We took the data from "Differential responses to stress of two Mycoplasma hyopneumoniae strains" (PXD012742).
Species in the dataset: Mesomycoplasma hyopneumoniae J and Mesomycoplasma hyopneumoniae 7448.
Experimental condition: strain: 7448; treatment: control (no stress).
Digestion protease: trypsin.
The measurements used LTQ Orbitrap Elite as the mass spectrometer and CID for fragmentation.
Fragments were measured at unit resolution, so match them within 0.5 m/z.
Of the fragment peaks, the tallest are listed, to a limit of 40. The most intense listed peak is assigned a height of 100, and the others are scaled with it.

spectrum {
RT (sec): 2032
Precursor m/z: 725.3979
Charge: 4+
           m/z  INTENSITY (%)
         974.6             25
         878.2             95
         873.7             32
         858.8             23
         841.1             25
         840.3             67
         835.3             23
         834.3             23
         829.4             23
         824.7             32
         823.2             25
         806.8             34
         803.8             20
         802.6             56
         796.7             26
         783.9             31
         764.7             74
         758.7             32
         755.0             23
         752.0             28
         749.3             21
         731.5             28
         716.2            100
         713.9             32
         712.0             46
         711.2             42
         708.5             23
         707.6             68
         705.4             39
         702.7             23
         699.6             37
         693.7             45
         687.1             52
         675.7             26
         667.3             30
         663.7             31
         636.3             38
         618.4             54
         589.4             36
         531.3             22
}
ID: EHIN[Deamidated]IGTIGHVDHGKTTLTAAISTVLAK
ID confidence: 0.50
Competing matches: EHINIGTIGHVDHGKTTLTAAISTVLAK via the M+1 peak, 0.25
Assignments, assuming the first: 531.3 is y5 | 618.4 is y6 | 712.0 is y21(3+) | 731.5 is y7 | 749.3 is b7-17 | 764.7 is y23(3+) | 802.6 is y8 | 806.8 is y16(2+) | 873.7 is y9 | 974.6 is y10